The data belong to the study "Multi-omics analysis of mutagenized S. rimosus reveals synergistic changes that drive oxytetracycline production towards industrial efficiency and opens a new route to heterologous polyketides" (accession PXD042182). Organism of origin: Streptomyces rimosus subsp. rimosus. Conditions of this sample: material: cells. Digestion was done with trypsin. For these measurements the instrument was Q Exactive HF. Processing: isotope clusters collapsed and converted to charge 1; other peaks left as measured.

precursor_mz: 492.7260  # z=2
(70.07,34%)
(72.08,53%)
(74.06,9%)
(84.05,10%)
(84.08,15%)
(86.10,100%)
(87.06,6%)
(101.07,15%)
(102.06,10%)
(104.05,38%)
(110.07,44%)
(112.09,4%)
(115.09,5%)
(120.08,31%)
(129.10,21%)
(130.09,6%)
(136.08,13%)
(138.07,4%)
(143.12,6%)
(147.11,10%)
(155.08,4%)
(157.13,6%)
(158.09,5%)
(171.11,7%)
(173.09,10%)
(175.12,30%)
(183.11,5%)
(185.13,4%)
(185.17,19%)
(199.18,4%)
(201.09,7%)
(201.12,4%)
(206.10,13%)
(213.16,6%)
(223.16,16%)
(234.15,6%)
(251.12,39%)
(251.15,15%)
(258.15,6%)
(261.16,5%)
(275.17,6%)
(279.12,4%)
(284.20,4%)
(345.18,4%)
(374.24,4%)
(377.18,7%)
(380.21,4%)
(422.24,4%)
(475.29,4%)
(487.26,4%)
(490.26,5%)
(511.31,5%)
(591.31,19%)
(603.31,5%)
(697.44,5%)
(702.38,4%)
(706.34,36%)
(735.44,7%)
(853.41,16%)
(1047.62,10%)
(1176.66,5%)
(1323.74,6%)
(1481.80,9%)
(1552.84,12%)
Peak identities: imm L/I (86.10), a2 (251.12), imm M (104.05), y6 (706.34), imm F (120.08), y1 (175.12), y5 (591.31), y7 (853.41), imm T (74.06), y3 (377.18), y4 (490.26), y1-17 (158.09), b2 (279.12), imm R-17 (112.09)
Peptide: MFDTLSDR
Reliability: 99%
Elemental formula: C41H65N11O15S | Precursor error: -0.8 ppm | Matched intensity: 41% | Cleavages seen: 6 of 7 | Source protein: Signal recognition particle protein (ffh, A0ABY3YXF2) | Species: Streptomyces rimosus